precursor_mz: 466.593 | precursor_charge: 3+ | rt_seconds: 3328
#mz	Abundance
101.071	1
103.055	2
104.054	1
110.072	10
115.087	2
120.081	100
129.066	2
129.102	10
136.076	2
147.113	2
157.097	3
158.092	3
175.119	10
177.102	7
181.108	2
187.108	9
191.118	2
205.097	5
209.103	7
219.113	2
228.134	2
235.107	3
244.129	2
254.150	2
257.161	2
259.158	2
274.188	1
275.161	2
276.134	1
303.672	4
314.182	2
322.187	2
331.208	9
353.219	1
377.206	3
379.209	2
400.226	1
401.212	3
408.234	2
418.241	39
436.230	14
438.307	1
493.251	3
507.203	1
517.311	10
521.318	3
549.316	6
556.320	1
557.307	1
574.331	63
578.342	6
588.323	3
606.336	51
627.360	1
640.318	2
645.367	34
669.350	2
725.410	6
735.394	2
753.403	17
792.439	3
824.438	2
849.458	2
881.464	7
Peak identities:
- 101.071: AG-CO internal
- 110.072: immonium H
- 120.081: immonium F
- 129.066: AG internal
- 129.102: GV-CO internal
- 157.097: GV internal
- 158.092: y1-NH3
- 175.119: y1
- 177.102: GF-CO internal
- 181.108: a2
- 187.108: VS internal
- 191.118: FA-CO internal
- 205.097: GF internal
- 209.103: b2
- 219.113: FA internal
- 228.134: LGG internal
- 244.129: GVS internal
- 257.161: y2-NH3
- 259.158: y5++
- 274.188: y2
- 275.161: b6++
- 276.134: GFA internal
- 303.672: b7++
- 314.182: y3-NH3
- 322.187: b3
- 331.208: y3
- 377.206: b8++
- 379.209: b4
- 400.226: y4-H2O
- 401.212: y4-NH3
- 408.234: a5
- 418.241: y4
- 436.230: b5
- 517.311: y5
- 521.318: a6
- 549.316: b6
- 556.320: y6-H2O
- 557.307: y6-NH3
- 574.331: y6
- 578.342: a7
- 588.323: b7-H2O
- 606.336: b7
- 627.360: y7-H2O
- 645.367: y7
- 725.410: a8
- 735.394: b8-H2O
- 753.403: b8
- 792.439: y8
- 824.438: b9
- 849.458: y9
- 881.464: b10
Proposed peptides:
  HALGGLGFAGVSGVR (prob. 0.99)
Monoisotopic mass: 1396.7575 Da | Intensity explained: 95% | Backbone bonds with an ion: 13 of 14 | Precursor neutral mass: 1396.757 Da | Order taken from the database: H1-A2

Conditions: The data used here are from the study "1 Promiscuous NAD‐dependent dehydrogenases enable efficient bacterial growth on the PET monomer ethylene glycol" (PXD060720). The sample derives from Paracoccus denitrificans SD1. Experimental condition: material: cells. Digestion: trypsin. Precursors were fragmented using HCD; instrument: Orbitrap Exploris 480.